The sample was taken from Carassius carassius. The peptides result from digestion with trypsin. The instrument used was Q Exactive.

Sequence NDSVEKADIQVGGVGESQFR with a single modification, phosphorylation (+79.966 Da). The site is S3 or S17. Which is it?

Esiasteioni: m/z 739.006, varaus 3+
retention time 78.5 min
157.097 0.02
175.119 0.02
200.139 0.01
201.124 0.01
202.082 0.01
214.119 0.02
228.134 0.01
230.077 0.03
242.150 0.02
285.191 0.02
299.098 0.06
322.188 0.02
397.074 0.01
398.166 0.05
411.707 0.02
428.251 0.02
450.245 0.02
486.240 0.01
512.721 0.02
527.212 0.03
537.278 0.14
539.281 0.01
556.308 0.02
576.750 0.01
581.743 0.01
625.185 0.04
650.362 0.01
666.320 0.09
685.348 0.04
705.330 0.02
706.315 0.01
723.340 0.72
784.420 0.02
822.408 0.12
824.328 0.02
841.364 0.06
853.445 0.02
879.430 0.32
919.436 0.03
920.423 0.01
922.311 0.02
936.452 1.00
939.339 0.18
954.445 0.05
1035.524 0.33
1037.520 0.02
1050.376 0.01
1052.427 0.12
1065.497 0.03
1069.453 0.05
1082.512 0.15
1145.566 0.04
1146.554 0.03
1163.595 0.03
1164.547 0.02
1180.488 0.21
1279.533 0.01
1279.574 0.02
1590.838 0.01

It is S3, and not S17, that fits y(6) at 723.340, y(9) at 936.452 and y(10) at 1035.524. Result: site S3, NDS(+79.97)VEKADIQVGGVGESQFR.

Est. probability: 0.99
Peak identities: 936.45 -> y(9), 723.34 -> y(6), 1035.52 -> y(10), 879.43 -> y(8), 1180.49 -> b(10), 939.34 -> b(8), 1082.51 -> b(10)-H3PO4, 537.28 -> y(4), 1052.43 -> b(9), 822.41 -> y(7), 666.32 -> y(5), 299.10 -> b(3)-H3PO4, 841.36 -> b(8)-H3PO4, 954.45 -> b(9)-H3PO4, 398.17 -> b(4)-H3PO4, 625.19 -> b(5), 1145.57 -> y(11)-H2O, 527.21 -> b(5)-H3PO4, 230.08 -> b(2), 1146.55 -> y(11)-NH3, 322.19 -> y(2), 214.12 -> int VGG, 175.12 -> y(1), 922.31 -> b(8)-NH3, 157.10 -> int VG, 450.25 -> y(3), 242.15 -> int IQ, 428.25 -> int VEKA, 705.33 -> y(6)-H2O, 411.71 -> y(7)²⁺, 706.32 -> y(6)-NH3, 397.07 -> b(3), 581.74 -> b(10)-H2O²⁺, 228.13 -> int QV, 200.14 -> int KA, 202.08 -> a(2)